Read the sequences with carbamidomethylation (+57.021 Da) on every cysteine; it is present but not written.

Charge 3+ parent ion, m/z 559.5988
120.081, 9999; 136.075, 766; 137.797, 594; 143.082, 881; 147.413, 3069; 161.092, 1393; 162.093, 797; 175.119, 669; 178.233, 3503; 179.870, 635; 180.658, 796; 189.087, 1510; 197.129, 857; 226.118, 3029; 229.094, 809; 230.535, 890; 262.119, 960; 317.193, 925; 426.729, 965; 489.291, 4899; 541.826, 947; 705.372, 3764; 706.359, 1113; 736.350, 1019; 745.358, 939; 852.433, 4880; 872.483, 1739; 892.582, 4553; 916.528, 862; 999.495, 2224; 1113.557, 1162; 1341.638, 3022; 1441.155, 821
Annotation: y3 +WRK = 489.291, y5 +TD = 705.372, y6 +F = 852.433, y6 2+ = 426.729, y7 +F = 999.495, y8 +N = 1113.557, y10 +NN = 1341.638, b2 +ST = 189.087, y11-NH3 2+ = 736.350, a2 = 161.092, int. NN = 229.094, int. FN = 262.119, F immonium = 120.081
Candidate peptides:
1. STFNNNFFTDWRK (confidence 0.99)
Molecular formula: C77H105N21O22
Calculated mass: 1675.7743 Da
Matched intensity: 56%
Backbone bonds with an ion: 7 of 12
Protein's organism: Trichoplusia ni

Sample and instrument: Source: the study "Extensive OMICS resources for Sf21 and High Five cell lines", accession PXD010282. Species listed for the study: Spodoptera frugiperda and Trichoplusia ni. Experimental condition: strain: High Five; material: cells; extract: tryptic peptides, high pH reversed-phase prefractionated; method: MaxQuant Andromeda peak list, HCD FTMS. For digestion, trypsin was used. Note that fragments of known charge are reported as if singly charged.